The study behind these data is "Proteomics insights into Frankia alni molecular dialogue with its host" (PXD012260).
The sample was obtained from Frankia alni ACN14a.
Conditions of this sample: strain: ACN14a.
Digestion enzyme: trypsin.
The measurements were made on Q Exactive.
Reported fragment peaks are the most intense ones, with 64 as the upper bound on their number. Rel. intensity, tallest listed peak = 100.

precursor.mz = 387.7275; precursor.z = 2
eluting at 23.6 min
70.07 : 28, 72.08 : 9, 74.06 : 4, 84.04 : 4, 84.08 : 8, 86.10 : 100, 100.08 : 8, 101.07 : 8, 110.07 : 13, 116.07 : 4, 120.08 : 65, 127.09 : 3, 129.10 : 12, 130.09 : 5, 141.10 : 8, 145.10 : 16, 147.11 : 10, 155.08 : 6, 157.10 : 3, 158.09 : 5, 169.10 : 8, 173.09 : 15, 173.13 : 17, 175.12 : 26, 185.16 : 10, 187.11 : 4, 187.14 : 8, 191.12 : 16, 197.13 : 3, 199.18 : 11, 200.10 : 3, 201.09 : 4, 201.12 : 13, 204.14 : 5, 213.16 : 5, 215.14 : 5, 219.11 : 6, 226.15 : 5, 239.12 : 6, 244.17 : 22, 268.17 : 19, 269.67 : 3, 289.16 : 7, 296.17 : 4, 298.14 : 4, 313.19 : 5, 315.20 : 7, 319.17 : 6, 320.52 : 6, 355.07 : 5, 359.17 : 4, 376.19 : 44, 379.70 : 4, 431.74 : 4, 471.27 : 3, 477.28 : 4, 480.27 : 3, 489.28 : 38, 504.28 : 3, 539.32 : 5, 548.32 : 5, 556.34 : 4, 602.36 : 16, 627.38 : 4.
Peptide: ATLLSGGR
How sure: secure, 99%
Next best: none found
Modifications: none
Elemental formula: C32H59N11O11
Calculated monoisotopic mass: 773.4396 Da
Precursor error: +1.2 ppm
Matched intensity: 49%
Bonds covered: 5 of 7
Protein match: Acyl-CoA dehydrogenase (FRAAL4883, Q0RG65)
Precursor neutral mass: 773.440 Da
Peak labels:
86.10 → imm. L/I
376.19 → y(4)
489.28 → y(5)
175.12 → y(1)
268.17 → b(3)-H2O
173.13 → internal LS-CO
602.36 → y(6)
145.10 → a(2)
173.09 → b(2)
201.12 → internal LS
187.14 → internal TL-CO
289.16 → y(3)
155.08 → b(2)-H2O
215.14 → internal TL
158.09 → y(1)-NH3
74.06 → imm. T
359.17 → y(4)-NH3
197.13 → internal TL-H2O
471.27 → y(5)-H2O